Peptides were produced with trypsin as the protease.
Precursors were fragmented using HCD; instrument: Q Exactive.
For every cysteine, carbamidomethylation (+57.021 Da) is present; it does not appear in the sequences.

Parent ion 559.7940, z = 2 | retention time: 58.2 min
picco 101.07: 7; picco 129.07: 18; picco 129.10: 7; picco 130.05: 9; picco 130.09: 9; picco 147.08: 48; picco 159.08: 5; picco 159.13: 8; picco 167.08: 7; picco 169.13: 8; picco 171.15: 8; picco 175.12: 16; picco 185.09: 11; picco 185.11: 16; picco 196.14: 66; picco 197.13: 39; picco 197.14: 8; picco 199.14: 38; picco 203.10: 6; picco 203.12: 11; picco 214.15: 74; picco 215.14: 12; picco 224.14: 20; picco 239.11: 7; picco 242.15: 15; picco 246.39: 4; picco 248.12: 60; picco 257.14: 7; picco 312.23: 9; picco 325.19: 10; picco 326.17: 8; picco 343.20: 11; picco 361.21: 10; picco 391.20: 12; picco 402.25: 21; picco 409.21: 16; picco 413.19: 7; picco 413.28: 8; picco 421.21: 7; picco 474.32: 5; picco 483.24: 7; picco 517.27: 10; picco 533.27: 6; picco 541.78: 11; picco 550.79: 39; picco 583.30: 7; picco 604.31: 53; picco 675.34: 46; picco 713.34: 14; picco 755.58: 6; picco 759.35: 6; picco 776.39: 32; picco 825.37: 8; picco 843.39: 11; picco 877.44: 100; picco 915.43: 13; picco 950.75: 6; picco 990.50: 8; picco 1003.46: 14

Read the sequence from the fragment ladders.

Precursor: m/z 559.7940; charge: 2+; neutral mass: 1117.573 Da.

From a start of water plus a proton (19.018), the y ions read from the C-terminal end:
y1 175.12: +156.10 = R
y3 402.25: +227.13 = perhaps A + R, or L/I + N, or Q + V (order unknown)
y4 517.27: +115.02 = D
y5 604.31: +87.04 = S
y6 675.34: +71.03 = A
y7 776.39: +101.05 = T
y8 877.44: +101.05 = T
y9 990.50: +113.06 = L/I
Whole peptide (MH+) minus the last y ion: 128.08 = Q

The b ladder begins at 1.007 (a proton) and is read from the N-terminus:
b2 242.15: +241.14 = perhaps L/I + Q (order unknown)
b3 343.20: +101.05 = T

These steps get as far as QLTTASD[gap 227.13]R, leaving the gaps open. Any L could be I.

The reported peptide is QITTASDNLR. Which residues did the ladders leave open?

- NL: calculated 227.127, observed 227.13
Total: 1117.573 Da calculated, 1117.573 Da from the precursor.

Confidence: 0.99
Marked peaks: 101.07 a1; 159.08 int AS; 175.12 y1; 197.13 int IT-H2O; 214.15 a2; 215.14 int IT; 224.14 b2-H2O; 242.15 b2; 325.19 b3-H2O; 326.17 b3-NH3; 343.20 b3; 402.25 y3; 517.27 y4; 550.79 parent-H2O^2; 604.31 y5; 675.34 y6; 759.35 y7-NH3; 776.39 y7; 877.44 y8; 990.50 y9